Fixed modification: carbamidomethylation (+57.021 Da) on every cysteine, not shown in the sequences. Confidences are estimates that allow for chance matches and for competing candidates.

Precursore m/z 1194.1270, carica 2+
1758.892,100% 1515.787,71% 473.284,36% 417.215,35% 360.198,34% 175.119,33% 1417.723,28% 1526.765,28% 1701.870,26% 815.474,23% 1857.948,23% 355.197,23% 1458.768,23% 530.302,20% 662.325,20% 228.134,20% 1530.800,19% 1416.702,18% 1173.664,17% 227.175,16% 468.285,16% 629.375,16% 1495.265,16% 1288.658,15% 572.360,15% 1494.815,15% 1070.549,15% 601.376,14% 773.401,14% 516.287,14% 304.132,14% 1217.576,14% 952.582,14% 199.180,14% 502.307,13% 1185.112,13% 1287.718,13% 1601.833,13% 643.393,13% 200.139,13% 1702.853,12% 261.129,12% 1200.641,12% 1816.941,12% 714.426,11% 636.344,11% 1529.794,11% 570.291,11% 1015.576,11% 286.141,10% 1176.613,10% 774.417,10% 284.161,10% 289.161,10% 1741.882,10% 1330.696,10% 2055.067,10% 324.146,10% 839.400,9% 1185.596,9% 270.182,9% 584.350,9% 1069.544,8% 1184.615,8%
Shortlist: {"LGVM[Oxidation]LVGWGGNNGTTVTAAVLANR": "99%"}
Chemical formula: C103H171N31O32S
Calculated mass: 2386.2427 Da
Error: -1.4 ppm
Share of listed intensity explained: 55%
Bond coverage: 18 of 23
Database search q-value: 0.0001
Precursor neutral mass: 2386.239 Da
Matched peaks: 1758.892: y18, 1515.787: y16, 473.284: y4, 417.215: b4, 360.198: y3, 175.119: y1, 1701.870: y17, 815.474: y8, 1857.948: y19, 1458.768: y15, 530.302: b5, 1173.664: y12, 629.375: b6, 572.360: y5, 601.376: a6, 304.132: internal-GVM[Oxidation], 502.307: a5, 1185.112: precursor-H2O++, 1287.718: y13, 643.393: y6, 261.129: internal-M[Oxidation]L, 714.426: y7, 1015.576: y10, 289.161: y2, 1741.882: y18-NH3, 1185.596: precursor-NH3++, 270.182: b3

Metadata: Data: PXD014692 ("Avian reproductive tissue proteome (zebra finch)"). Species sampled: Taeniopygia guttata. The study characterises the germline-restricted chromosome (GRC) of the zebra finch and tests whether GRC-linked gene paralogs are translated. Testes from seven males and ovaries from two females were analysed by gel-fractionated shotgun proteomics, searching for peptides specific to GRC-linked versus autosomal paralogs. Digest: trypsin. The measurements used Q Exactive as the mass spectrometer and HCD for fragmentation.